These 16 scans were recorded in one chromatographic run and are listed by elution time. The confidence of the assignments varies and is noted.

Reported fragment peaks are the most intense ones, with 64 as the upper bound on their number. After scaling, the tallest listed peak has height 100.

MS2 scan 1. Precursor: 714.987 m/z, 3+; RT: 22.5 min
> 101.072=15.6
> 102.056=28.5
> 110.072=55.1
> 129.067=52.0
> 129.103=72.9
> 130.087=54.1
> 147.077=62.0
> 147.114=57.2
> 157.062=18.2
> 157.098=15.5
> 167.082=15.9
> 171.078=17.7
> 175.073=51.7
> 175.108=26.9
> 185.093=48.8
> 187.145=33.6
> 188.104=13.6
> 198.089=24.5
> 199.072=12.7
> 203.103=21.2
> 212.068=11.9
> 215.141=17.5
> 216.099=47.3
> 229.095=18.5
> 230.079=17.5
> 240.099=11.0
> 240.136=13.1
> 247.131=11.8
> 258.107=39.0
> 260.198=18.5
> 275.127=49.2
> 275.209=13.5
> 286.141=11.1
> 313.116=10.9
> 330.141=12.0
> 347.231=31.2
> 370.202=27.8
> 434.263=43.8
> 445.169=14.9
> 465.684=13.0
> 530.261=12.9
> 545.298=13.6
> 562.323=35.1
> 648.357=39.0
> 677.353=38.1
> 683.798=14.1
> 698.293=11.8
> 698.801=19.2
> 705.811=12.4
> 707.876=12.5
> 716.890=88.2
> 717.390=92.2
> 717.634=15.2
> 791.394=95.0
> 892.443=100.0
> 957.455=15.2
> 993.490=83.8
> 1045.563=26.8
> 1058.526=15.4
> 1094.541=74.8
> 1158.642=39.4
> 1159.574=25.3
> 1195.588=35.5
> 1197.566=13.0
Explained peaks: y8 892.44; y7 791.39; y9 993.49; y10 1094.54; y1-H2O 129.10; a2 147.08; y1 147.11; y1-NH3 130.09; b2 175.07; internal-TT-H2O 185.09; internal-TN 216.10; y4 434.26; b3-H2O 258.11; y6 677.35; y11 1195.59; y5 562.32; y3 347.23; internal-TT-CO 175.11; internal-TN-H2O 198.09; internal-TT 203.10; y2 260.20; internal-NN 229.10; b2-H2O 157.06; internal-ND 230.08; imm. Q 101.07; internal-TNND 445.17; internal-TN-CO 188.10; y5-NH3 545.30; internal-TNN 330.14
ID: SSTNNDNNTTTTTNDQSSIK (prob. 99%)
Calculated mass: 2141.9309 Da | Intensity explained: 58%

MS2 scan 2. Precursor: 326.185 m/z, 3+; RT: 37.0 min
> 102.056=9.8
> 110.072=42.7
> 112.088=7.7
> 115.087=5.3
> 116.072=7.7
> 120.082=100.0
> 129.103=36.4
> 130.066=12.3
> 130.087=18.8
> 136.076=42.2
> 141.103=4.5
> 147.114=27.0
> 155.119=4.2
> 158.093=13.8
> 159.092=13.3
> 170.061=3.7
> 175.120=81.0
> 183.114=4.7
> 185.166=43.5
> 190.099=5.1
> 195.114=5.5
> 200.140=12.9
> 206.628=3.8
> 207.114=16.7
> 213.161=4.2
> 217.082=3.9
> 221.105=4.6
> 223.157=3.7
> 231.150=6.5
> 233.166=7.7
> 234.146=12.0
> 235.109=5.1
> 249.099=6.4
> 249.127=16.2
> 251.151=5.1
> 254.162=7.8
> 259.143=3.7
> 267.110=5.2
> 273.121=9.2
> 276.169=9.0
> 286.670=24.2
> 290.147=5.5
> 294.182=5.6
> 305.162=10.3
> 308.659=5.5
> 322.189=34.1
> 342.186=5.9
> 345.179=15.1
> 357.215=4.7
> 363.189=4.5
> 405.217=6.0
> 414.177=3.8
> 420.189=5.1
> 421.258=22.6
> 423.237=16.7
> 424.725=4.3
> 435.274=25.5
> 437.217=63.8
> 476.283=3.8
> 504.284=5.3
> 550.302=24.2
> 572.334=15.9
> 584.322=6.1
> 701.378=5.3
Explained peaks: imm. F 120.08; y1 175.12; imm. H 110.07; y2 322.19; y3 435.27; y4++ 286.67; y4 572.33; y1-NH3 158.09; y2-NH3 305.16; imm. E 102.06; b2 276.17; imm. R-NH3 112.09; b3 405.22; y5-H2O++ 342.19; y5 701.38; y6++ 424.73; internal-FEH 414.18; b2-NH3 259.14
ID: KFEHLFR (prob. 99%)
Calculated mass: 975.5290 Da | Intensity explained: 42%

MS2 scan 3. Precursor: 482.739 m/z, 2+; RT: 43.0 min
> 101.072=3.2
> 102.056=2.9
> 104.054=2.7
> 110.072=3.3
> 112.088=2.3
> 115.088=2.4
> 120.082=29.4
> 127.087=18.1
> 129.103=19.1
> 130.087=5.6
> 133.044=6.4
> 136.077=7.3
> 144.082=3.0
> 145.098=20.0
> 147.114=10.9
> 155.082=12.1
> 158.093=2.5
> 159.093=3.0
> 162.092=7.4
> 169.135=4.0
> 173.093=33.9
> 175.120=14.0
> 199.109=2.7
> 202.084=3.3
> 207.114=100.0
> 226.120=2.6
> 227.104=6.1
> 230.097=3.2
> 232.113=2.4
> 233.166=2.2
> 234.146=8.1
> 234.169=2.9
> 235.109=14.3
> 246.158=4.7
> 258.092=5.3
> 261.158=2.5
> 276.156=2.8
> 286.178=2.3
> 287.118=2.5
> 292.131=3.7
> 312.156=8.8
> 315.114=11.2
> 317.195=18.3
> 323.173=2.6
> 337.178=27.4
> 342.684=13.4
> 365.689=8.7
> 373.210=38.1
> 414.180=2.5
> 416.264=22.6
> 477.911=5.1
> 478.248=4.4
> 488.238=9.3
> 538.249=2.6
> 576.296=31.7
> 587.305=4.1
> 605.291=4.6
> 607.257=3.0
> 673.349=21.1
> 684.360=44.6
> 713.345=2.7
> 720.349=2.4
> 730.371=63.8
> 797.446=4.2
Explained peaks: a2 207.11; y7 730.37; y5 576.30; imm. F 120.08; y6++ 337.18; y4 416.26; y6 673.35; y3 317.20; internal-GP-CO 127.09; b2 235.11; y1 175.12; internal-GP 155.08; internal-GPC[Carbamidomethyl] 315.11; y7++ 365.69; imm. C(cam) 133.04; internal-PC[Carbamidomethyl] 258.09; y2 246.16; b3 292.13; internal-PC[Carbamidomethyl]-CO 230.10; y7-NH3 713.35; y1-NH3 158.09; internal-GPC[Carbamidomethyl]V 414.18; imm. R-NH3 112.09
ID: SFGPC[Carbamidomethyl]VAAR (prob. 99%)
Calculated mass: 963.4596 Da | Intensity explained: 57%

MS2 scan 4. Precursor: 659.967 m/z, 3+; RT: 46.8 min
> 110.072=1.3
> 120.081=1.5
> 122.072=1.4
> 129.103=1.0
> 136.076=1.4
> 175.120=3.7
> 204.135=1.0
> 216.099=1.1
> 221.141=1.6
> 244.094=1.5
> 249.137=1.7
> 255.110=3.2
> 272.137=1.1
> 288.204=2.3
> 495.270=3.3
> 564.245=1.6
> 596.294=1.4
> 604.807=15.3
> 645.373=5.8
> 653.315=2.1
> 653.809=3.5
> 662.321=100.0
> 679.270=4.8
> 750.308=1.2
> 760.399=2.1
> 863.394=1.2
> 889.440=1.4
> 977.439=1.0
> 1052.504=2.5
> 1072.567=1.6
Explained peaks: y4 495.27; b2 244.09; imm. F 120.08; imm. H 110.07; a2 216.10; y1-H2O 129.10
ID: NEDLFENSSSSSSVPHNK (prob. 60%)

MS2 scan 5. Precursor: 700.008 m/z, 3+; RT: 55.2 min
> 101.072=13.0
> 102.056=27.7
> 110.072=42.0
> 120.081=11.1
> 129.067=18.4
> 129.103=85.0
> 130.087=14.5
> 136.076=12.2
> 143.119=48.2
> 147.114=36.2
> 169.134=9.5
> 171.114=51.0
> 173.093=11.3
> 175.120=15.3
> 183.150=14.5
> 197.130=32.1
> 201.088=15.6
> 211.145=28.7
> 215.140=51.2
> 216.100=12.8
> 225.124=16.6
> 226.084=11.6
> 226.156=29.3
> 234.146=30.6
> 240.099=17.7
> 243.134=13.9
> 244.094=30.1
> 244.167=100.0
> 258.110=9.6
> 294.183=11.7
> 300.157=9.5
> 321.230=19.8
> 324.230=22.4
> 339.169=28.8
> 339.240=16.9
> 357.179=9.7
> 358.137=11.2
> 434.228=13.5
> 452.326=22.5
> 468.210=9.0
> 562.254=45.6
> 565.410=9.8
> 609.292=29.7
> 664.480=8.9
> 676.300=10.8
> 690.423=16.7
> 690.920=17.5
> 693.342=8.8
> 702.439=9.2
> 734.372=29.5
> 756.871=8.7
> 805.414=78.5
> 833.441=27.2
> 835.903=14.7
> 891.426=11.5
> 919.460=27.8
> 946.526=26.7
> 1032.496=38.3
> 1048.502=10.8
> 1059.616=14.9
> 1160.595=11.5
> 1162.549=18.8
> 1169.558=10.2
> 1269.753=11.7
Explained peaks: y1-H2O 129.10; b2 171.11; a2 143.12; imm. H 110.07; y8 1032.50; y1 147.11; imm. E 102.06; y14++ 835.90; y1-NH3 130.09; imm. Q 101.07; y2 294.18; y15-NH3++ 891.43; imm. F 120.08; b10-H2O 1048.50; y9 1169.56; b3 300.16; y12++ 756.87
ID: VAEQSATIEHPNEHNFFK (prob. 90%)
Calculated mass: 2096.9916 Da | Intensity explained: 30%
Likely co-fragmented peptide: KPLIIVGSGVAESK (2+), giving b2 226.16; y2 234.15; b3 339.24; y4 434.23; b4 452.33; b5 565.41; b6 664.48; y8 734.37; y9 833.44; y10 946.53; y11 1059.62; y13 1269.75

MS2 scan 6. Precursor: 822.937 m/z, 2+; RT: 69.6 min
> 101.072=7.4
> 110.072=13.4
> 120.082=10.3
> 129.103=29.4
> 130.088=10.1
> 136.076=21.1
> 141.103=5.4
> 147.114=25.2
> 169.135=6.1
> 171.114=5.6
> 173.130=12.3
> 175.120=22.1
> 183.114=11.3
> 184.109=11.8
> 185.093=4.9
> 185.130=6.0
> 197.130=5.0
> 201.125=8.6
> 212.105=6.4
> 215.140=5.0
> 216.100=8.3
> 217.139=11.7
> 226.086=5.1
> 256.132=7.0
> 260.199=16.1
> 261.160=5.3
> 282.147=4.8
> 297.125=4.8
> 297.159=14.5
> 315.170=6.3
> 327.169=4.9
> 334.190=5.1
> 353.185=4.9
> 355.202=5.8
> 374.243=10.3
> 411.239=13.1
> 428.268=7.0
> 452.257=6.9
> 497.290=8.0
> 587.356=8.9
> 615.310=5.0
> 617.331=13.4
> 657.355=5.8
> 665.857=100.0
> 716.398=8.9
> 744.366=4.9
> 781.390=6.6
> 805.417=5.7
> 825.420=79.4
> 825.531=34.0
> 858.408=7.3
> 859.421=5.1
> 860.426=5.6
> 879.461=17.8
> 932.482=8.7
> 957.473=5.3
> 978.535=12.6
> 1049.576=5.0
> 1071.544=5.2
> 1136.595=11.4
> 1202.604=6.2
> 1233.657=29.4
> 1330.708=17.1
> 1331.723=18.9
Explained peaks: y12++ 665.86; y11 1233.66; y1-H2O 129.10; y1 147.11; imm. Y 136.08; y7 879.46; y12 1330.71; y2 260.20; b3-H2O 297.16; y11++ 617.33; y8 978.54; a2 173.13; internal-NP-CO 184.11; y10 1136.60; b2-H2O 183.11; y3 374.24; y1-NH3 130.09; y5 587.36; y6 716.40; b2 201.13; internal-TN 216.10; internal-PSA 256.13; internal-PPSAV 452.26; internal-NP 212.11; b3 315.17; internal-PSAV 355.20; internal-AV 171.11; y9 1049.58; internal-PS 185.09; internal-PPSA 353.19; internal-PPS 282.15
ID: VTNPPSAVYENVNLK (prob. 99%)
Calculated mass: 1643.8519 Da | Intensity explained: 57%

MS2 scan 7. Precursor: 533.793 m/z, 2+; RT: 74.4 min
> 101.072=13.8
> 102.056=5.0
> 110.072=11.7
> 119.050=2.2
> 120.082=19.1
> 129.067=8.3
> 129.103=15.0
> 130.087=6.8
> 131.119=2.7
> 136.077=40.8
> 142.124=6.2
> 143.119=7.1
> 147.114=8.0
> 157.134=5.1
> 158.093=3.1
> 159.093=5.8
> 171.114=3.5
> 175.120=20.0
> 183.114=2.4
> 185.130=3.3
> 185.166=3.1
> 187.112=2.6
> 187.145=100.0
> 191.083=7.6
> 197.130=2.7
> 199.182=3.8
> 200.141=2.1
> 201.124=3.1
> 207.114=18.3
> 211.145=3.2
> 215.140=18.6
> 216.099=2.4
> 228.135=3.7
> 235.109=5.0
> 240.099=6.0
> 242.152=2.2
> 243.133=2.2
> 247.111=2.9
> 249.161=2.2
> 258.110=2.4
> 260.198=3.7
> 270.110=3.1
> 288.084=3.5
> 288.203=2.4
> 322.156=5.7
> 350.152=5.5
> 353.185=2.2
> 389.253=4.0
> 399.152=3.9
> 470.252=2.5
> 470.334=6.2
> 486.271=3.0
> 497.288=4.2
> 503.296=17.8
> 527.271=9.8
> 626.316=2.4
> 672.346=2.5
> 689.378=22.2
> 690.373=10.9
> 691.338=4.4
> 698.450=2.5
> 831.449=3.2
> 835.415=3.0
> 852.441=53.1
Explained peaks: a2 187.15; y6 852.44; imm. Y 136.08; y5 689.38; y1 175.12; b2 215.14; y4 503.30; imm. W 159.09; internal-YW-CO 322.16; internal-YW 350.15; y3 389.25; y1-NH3 158.09; y4-NH3 486.27; y6-NH3 835.42; b2-H2O 197.13; y5-NH3 672.35; internal-NT 216.10; y2 288.20
ID: TIYWNTIR (prob. 99%)
Calculated mass: 1065.5607 Da | Intensity explained: 55%

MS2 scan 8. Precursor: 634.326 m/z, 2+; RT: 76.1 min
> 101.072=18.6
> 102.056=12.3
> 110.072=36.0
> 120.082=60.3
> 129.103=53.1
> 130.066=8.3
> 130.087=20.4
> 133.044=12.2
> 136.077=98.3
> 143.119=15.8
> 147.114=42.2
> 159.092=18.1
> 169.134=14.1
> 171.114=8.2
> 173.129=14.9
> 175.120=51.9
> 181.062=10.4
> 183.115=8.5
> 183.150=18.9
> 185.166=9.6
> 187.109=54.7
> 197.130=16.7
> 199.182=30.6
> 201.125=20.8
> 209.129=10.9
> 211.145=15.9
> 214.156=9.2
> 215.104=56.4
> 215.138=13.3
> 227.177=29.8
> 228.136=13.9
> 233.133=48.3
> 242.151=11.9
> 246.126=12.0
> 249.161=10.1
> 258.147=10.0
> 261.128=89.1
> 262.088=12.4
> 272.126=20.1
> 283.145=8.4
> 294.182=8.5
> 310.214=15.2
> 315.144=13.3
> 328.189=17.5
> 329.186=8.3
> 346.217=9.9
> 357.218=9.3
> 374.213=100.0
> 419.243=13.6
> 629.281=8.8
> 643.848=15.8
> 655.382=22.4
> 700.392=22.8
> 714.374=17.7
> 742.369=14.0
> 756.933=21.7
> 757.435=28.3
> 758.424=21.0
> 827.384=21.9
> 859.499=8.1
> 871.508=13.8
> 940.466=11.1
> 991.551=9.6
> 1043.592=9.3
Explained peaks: imm. Y 136.08; b2 215.10; a2 187.11; y1-H2O 129.10; y1 147.11; y7 827.38; y1-NH3 130.09; b3 328.19; imm. E 102.06; y8 940.47; y2-H2O 258.15
ID: DVLLYDATTEK (prob. 90%)
Calculated mass: 1266.6343 Da | Intensity explained: 27%

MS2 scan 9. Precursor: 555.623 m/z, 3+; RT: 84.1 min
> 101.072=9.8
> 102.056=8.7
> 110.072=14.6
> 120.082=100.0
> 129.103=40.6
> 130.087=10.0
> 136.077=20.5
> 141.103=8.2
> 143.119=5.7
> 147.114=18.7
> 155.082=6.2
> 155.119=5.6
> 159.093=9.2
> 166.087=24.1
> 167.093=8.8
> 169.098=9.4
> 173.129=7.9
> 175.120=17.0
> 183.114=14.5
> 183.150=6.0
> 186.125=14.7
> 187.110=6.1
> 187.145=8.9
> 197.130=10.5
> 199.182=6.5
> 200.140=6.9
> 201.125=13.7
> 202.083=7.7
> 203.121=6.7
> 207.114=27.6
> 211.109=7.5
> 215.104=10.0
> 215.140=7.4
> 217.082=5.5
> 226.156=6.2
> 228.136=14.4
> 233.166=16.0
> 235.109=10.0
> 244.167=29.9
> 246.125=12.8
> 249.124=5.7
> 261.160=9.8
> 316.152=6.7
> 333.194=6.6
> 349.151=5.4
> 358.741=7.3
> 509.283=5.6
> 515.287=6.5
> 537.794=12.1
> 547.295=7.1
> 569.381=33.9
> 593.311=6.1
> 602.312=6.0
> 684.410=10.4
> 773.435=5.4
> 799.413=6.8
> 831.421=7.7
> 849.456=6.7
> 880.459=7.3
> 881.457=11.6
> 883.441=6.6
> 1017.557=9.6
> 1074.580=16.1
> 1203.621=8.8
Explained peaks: imm. F 120.08; y1-H2O 129.10; y2 244.17; y1 147.11; y9 1074.58; b2 228.14; y9++ 537.79; y1-NH3 130.09; y8 1017.56; y10 1203.62; imm. E 102.06; b2-NH3 211.11; a2 200.14; y2-H2O 226.16; y3++ 187.11; y10-H2O++ 593.31; y10++ 602.31; y8++ 509.28; y6 773.44; internal-NSF 349.15
ID: INSFEGPFFRPEPK (prob. 99%)
Calculated mass: 1663.8358 Da | Intensity explained: 41%

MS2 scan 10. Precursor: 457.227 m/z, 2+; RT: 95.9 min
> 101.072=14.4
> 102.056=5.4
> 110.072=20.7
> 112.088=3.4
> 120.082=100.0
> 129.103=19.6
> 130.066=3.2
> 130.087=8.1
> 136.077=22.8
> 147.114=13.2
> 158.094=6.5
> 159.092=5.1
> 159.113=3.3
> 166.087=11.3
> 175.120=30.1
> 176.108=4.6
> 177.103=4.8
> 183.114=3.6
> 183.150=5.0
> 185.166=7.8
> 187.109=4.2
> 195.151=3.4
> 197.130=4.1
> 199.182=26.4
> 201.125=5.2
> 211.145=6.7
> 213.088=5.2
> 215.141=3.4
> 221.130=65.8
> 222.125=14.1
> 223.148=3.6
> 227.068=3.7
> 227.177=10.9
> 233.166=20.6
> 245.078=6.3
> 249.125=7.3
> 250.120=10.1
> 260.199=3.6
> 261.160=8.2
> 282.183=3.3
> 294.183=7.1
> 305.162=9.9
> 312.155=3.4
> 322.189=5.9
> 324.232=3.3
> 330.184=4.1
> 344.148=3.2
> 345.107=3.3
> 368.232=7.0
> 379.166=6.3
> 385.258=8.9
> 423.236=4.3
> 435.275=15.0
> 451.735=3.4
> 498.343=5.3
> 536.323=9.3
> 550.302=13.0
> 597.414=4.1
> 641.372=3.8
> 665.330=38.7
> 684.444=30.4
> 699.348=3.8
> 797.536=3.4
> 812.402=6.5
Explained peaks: imm. F 120.08; a2 221.13; y5 665.33; y1 175.12; internal-LF-CO 233.17; y3 435.28; y4 550.30; y2-NH3 305.16; internal-LF 261.16; b2 249.13; y1-NH3 158.09; y6 812.40; y2 322.19; imm. R-NH3 112.09; internal-DDL 344.15
ID: TFDDLFR (prob. 99%)
Calculated mass: 912.4341 Da | Intensity explained: 47%

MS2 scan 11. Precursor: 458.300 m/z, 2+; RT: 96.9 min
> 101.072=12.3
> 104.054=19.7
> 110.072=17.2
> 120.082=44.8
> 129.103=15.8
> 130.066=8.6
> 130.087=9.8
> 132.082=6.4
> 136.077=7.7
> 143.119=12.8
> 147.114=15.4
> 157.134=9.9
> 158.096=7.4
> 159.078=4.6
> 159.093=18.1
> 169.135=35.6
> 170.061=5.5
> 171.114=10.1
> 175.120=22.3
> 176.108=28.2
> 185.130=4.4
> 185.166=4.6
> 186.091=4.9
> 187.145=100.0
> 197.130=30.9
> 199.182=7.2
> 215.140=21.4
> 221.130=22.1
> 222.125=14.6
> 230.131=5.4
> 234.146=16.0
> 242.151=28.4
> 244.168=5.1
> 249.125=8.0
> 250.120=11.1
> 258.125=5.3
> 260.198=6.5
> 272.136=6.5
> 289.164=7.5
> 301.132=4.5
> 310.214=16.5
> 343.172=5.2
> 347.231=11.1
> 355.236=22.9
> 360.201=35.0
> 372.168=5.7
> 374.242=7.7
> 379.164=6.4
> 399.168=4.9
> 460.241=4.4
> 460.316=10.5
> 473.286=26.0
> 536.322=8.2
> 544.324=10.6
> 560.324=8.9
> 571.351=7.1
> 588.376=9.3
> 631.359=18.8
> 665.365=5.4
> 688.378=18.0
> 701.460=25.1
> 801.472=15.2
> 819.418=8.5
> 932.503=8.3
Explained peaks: a2 187.15; b2-H2O 197.13; y6 701.46; internal-LIQ 355.24; b2 215.14; b3-H2O 310.21; y2 234.15; y1-H2O 129.10; y1 147.11; imm. Q 101.07; y3 347.23; y4 460.32; y1-NH3 130.09; y5 588.38; y5-NH3 571.35
ID: TLIQLLSK (prob. 99%)
Calculated mass: 914.5801 Da | Intensity explained: 35%

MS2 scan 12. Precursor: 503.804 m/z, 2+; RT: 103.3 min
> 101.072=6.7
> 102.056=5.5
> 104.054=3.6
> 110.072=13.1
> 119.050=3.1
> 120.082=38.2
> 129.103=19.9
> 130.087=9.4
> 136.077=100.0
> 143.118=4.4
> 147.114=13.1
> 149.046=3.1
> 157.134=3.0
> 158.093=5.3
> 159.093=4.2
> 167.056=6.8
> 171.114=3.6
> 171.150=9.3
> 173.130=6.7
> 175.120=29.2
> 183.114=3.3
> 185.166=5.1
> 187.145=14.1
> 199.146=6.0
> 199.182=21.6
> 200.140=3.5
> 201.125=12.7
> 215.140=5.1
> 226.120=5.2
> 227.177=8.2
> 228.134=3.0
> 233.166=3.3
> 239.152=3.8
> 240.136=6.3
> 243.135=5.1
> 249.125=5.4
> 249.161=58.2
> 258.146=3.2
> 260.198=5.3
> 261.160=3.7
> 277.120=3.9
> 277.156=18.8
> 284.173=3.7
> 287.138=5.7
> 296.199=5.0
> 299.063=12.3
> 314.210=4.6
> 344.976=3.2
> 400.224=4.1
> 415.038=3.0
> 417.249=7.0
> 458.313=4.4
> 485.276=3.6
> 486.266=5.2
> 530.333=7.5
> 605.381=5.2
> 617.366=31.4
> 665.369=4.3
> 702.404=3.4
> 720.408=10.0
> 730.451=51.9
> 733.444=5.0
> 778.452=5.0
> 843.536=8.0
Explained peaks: imm. Y 136.08; a2 249.16; y6 730.45; y5 617.37; y1 175.12; internal-LL-CO 199.18; b2 277.16; internal-LS 201.13; internal-LL 227.18; y7 843.54; y4 530.33; y3 417.25; internal-LS-CO 173.13; y2-NH3 287.14; imm. E 102.06; y1-NH3 158.09; internal-IE 243.14; internal-IE-CO 215.14; internal-LLS-H2O 296.20; internal-LLS 314.21; y3-NH3 400.22; internal-LS-H2O 183.11
ID: YLLSIIER (prob. 99%)
Calculated mass: 1005.5859 Da | Intensity explained: 59%

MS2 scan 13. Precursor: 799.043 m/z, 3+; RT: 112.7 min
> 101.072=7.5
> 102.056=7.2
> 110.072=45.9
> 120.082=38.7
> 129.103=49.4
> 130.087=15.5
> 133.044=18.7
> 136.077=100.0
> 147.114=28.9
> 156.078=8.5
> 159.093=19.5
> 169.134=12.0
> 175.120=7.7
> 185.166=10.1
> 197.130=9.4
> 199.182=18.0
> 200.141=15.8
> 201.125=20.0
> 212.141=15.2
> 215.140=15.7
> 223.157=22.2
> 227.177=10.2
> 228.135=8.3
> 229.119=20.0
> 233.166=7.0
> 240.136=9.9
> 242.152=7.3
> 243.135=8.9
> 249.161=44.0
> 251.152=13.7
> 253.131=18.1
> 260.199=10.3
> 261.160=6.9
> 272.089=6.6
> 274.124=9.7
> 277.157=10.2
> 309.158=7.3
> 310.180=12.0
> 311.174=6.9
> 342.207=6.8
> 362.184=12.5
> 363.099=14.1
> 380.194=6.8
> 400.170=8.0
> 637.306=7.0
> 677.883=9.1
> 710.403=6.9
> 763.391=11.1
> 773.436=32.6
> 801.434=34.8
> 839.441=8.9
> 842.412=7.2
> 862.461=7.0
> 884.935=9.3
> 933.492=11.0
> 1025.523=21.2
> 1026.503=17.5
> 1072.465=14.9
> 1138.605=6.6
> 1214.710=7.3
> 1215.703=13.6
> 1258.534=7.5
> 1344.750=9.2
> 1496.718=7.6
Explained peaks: imm. Y 136.08; y1-H2O 129.10; imm. H 110.07; a2 249.16; imm. F 120.08; y1 147.11; y8 1025.52; imm. W 159.09; imm. C(cam) 133.04; y1-NH3 130.09; internal-SDC[Carbamidomethyl] 363.10; y2 260.20; b2 277.16; y7 839.44; y12 1496.72; imm. Q 101.07; imm. E 102.06; y6 710.40; y9 1138.61
ID: IYSDC[Carbamidomethyl]FIDNEIWENHAQLK (prob. 90%)
Calculated mass: 2394.0950 Da | Intensity explained: 46%

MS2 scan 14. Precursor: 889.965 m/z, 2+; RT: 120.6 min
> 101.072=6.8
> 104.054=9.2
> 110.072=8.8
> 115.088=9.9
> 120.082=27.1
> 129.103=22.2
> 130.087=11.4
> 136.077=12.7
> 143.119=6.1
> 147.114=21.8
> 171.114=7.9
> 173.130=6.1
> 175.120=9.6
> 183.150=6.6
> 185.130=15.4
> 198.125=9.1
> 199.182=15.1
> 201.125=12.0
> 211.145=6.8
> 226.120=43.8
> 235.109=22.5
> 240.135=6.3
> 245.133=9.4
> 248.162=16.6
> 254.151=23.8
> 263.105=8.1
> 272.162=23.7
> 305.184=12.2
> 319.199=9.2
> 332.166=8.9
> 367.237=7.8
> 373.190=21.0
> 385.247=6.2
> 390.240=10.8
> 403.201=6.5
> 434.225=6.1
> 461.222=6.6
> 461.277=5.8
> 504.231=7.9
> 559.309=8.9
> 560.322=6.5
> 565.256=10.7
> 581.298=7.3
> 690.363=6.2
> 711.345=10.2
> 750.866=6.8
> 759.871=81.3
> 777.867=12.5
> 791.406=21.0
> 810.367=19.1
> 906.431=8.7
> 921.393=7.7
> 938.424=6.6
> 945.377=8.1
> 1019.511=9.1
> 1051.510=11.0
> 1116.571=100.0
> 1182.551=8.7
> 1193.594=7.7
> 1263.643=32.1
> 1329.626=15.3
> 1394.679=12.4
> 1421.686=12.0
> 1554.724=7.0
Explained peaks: y10 1116.57; y11 1263.64; imm. F 120.08; b3-H2O 254.15; b3 272.16; y7 791.41; b2 185.13; y12 1394.68; y1 175.12; imm. M 104.05; y9 1019.51; internal-SLM 332.17; y8 906.43; b4-H2O 367.24; imm. Q 101.07; internal-ASLM 403.20; b4 385.25; y6 690.36
ID: LASLMFPLDTSQVNSR (prob. 99%)
Calculated mass: 1777.9033 Da | Intensity explained: 36%
Likely co-fragmented peptide: DFPPMNDEFNLAAATK (2+), giving y1 147.11; y2 248.16; b2 263.11; y3 319.20; y4 390.24; y5 461.28; y11 1193.59; y13 1421.69

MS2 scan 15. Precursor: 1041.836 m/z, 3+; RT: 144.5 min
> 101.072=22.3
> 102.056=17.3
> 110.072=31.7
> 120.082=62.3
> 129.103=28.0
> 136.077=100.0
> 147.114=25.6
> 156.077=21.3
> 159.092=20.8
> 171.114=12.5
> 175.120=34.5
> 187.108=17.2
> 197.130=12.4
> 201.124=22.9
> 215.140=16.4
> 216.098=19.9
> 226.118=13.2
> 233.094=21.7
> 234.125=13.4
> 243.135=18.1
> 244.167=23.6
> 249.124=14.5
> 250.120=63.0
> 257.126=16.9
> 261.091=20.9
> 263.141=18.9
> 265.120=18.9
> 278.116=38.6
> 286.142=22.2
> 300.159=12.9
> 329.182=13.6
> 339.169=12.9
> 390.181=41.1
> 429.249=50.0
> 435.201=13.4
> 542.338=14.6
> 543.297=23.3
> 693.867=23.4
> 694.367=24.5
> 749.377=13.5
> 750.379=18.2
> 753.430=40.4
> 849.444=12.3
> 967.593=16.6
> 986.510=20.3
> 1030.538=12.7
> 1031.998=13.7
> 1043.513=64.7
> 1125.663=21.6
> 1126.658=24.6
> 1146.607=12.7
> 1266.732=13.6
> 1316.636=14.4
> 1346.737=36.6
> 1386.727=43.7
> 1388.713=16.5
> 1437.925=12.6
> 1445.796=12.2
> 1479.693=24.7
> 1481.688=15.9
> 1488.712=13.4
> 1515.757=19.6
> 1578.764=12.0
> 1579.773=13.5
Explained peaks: imm. Y 136.08; a2 250.12; imm. F 120.08; y12 1386.73; b2 278.12; imm. H 110.07; y1-H2O 129.10; y1 147.11; y12++ 13C 694.37; y2 244.17; y12++ 693.87; y9++ 543.30; imm. Q 101.07; b2-NH3 261.09; y8 986.51; y13 1515.76; y6 750.38; imm. E 102.06; internal-ISQ 329.18; y13-H2O++ 749.38; y7 849.44
ID: NYSDYEFFTISQIEPGFVHVQYTNPK (prob. 90%)
Calculated mass: 3122.4662 Da | Intensity explained: 43%

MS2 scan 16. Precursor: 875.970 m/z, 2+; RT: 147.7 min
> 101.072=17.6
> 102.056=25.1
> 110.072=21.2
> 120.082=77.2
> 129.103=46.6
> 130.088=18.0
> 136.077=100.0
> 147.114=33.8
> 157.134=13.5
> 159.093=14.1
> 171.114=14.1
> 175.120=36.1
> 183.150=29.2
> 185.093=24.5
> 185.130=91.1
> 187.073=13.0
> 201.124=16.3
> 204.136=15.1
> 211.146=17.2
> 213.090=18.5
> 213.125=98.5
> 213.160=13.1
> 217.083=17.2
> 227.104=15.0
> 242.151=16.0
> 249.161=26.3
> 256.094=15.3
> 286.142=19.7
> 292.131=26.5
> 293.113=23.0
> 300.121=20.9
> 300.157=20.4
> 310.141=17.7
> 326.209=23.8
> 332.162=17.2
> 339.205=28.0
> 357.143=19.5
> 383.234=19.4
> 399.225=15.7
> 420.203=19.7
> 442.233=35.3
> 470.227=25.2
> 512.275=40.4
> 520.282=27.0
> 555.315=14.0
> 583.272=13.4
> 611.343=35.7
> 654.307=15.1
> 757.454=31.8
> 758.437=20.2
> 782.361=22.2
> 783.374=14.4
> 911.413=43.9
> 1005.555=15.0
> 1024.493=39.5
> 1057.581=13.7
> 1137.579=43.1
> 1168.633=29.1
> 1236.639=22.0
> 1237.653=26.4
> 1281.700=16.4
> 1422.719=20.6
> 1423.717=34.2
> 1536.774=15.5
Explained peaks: imm. Y 136.08; imm. F 120.08; y1-H2O 129.10; internal-PSIIEA 611.34; a5 442.23; y1 147.11; y7 757.45; y10 1168.63; b5 470.23; imm. E 102.06; b2 185.09; b3 300.12; internal-DGL 286.14; b4 357.14; y1-NH3 130.09; internal-FPS 332.16; y2-NH3 201.12; internal-DGLL 399.23
ID: SPDGLLYTFPSIIEAK (prob. 99%)
Calculated mass: 1749.9189 Da | Intensity explained: 34%

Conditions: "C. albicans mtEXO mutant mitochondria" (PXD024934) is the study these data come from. Origin (species): Candida albicans. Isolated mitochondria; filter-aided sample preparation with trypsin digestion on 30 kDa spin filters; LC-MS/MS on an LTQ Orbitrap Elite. Recorded for this sample: material: isolated mitochondria; extract: FASP trypsin digest. Digested with trypsin. Instrument: LTQ Orbitrap Elite; fragmentation: HCD.